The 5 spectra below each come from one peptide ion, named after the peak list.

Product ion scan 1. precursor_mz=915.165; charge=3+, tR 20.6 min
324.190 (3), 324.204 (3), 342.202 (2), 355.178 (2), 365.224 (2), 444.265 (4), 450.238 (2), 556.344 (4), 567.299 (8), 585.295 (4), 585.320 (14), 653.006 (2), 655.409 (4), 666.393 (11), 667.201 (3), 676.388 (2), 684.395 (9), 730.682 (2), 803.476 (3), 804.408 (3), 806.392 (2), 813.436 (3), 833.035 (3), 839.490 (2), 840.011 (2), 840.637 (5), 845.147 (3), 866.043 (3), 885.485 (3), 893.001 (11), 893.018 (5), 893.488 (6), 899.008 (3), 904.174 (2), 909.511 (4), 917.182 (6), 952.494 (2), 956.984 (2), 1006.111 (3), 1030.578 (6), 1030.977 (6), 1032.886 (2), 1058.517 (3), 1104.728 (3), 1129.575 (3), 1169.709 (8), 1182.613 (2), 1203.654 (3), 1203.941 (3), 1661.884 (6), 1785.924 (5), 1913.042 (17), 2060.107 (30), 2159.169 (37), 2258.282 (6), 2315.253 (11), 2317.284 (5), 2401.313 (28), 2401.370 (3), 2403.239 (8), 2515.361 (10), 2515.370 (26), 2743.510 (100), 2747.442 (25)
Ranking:
1. EVLSGVVFQPFEELKGELSLVPQAK: 0.90
Fragment assignments:
- y6, 655.409
- y11, 1169.709
- y16^2, 893.001
- y17, 1913.042
- y18, 2060.107
- y19, 2159.169
- y20, 2258.282
- y21, 2315.253
- y23, 2515.370
- b3, 342.202
- b6, 585.320
- b7, 684.395
- b11, 1203.654
- b3-18, 324.190
- b7-18, 666.393
- b8-18, 813.436
- precursor-17^3, 909.511
- precursor, 2743.510

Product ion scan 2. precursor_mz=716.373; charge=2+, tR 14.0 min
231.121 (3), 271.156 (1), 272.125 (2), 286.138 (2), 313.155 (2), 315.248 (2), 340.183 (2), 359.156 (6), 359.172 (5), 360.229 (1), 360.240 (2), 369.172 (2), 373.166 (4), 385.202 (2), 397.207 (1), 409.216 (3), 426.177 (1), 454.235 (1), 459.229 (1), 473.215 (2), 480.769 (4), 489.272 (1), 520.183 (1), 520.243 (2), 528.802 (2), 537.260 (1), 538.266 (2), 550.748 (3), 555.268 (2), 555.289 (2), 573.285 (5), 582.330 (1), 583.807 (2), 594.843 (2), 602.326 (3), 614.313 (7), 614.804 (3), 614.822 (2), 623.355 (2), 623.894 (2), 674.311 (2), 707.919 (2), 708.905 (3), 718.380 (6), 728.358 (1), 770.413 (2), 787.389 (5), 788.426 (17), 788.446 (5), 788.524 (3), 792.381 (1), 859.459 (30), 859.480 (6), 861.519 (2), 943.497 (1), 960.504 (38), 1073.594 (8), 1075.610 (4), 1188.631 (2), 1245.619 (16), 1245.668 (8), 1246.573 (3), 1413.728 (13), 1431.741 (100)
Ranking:
1. SVGDLTAADLEGKR: 0.99
Fragment assignments:
- y3, 360.240
- y4, 489.272
- y7, 788.426
- y8, 859.459
- y9, 960.504
- y10, 1073.594
- y11, 1188.631
- y12, 1245.619
- b4, 359.156
- b6, 573.285
- y7-18, 770.413
- y9-17, 943.497
- y12-18^2, 614.313
- y12-17^2, 614.804
- b5-18, 454.235
- b6-18, 555.268
- precursor, 1431.741
- int(VGD), 272.125
- int(GDL), 286.138

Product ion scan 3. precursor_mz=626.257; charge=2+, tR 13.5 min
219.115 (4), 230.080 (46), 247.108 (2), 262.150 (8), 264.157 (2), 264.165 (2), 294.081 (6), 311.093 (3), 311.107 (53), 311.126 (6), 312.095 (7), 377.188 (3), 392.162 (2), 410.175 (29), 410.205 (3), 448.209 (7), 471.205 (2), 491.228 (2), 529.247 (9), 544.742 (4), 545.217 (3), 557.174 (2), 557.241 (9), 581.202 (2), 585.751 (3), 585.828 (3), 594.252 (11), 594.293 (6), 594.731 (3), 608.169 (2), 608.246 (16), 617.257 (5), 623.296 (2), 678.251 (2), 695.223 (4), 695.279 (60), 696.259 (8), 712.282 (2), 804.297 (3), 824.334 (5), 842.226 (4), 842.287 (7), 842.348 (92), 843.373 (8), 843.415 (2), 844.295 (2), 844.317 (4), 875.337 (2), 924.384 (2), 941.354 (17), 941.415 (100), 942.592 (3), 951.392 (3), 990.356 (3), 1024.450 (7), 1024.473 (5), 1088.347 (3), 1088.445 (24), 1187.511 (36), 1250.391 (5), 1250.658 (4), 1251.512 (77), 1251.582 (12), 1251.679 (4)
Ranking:
1. YM(ox)VFSC(cam)ADSR: 0.99
Fragment assignments:
- y2, 262.150
- y4, 448.209
- y5, 608.246
- y6, 695.279
- y7, 842.348
- y8, 941.415
- y8^2, 471.205
- y9, 1088.445
- b2, 311.107
- b3, 410.175
- b4, 557.241
- b6, 804.297
- b7, 875.337
- b8, 990.356
- y6-17, 678.251
- y7-18, 824.334
- y8-17, 924.384
- y9-64, 1024.450
- b2-64, 247.108
- b3-18, 392.162
- a4, 529.247
- precursor-18^2, 617.257
- precursor, 1251.512

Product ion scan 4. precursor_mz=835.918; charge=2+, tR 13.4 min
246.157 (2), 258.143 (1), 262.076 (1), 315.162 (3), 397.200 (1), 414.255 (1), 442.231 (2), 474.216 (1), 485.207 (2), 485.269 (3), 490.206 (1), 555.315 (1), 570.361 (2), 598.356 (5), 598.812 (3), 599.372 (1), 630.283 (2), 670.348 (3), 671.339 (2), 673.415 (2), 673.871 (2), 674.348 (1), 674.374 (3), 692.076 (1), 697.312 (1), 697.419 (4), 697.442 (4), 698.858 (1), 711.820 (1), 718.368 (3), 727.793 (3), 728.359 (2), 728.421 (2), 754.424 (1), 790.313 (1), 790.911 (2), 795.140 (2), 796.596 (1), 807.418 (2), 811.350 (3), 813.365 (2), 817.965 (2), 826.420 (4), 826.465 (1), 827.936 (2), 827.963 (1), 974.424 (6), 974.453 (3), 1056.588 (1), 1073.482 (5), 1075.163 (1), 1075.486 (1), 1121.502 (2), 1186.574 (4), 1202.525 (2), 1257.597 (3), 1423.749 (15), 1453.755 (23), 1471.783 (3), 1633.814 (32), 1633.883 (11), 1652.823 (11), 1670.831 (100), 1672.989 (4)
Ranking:
1. AKDVALVYNQC(cam)YAR: 0.90
Fragment assignments:
- y2, 246.157
- y5, 697.312
- y6, 811.350
- y7, 974.424
- y8, 1073.482
- y9, 1186.574
- y10, 1257.597
- b3, 315.162
- b5, 485.269
- b6, 598.356
- b7, 697.419
- b4-17, 397.200
- a6, 570.361
- precursor, 1670.831

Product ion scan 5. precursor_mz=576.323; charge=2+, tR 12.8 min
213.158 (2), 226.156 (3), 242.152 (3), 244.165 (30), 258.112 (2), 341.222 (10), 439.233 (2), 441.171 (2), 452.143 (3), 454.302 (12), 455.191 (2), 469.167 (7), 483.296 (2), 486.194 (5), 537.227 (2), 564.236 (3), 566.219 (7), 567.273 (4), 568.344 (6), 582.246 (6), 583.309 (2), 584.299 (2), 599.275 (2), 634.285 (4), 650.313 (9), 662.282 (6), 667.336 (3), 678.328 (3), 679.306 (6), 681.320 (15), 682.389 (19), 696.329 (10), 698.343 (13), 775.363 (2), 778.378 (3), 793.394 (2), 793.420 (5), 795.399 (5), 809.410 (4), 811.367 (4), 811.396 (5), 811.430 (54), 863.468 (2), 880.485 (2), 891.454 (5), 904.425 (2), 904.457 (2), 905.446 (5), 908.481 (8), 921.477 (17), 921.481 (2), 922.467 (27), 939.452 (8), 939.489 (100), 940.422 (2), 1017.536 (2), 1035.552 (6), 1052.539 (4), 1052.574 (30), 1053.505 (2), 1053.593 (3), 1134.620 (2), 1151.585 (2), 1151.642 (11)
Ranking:
1. VLQENNPIPK: 0.99
Fragment assignments:
- y2, 244.165
- y4, 454.302
- y5, 568.344
- y6, 682.389
- y7, 811.430
- y8, 939.489
- y9, 1052.574
- b2, 213.158
- b3, 341.222
- b5, 584.299
- b6, 698.343
- b7, 795.399
- b8, 908.481
- y2-18, 226.156
- y7-18, 793.420
- y8-18, 921.477
- y8-17, 922.467
- y9-17, 1035.552
- b5-17, 567.273
- b6-17, 681.320
- b7-17, 778.378
- b8-17, 891.454
- a8, 880.485
- precursor, 1151.642
- int(LQ), 242.152
- int(NNPI), 439.233
- int(ENNP), 455.191
- int(QENN), 486.194

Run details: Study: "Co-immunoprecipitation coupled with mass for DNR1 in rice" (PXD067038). Material from Oryza sativa was analysed. Anti-Flag co-immunoprecipitation from ZH11/pAct::DNR1-Flag rice extract, 3xFlag peptide elution, SDS-PAGE, in-gel trypsin digestion; nanoLC (UltiMate 3000) Q-Exactive HF-X DDA, Mascot search. Sample details: strain: Zhonghua 11; genotype: pAct::DNR1-Flag transgenic; treatment: anti-Flag co-immunoprecipitation of DNR1-Flag; extract: anti-Flag immunoprecipitate, gel band. Enzyme used for proteolysis: trypsin. Fragmented using CID.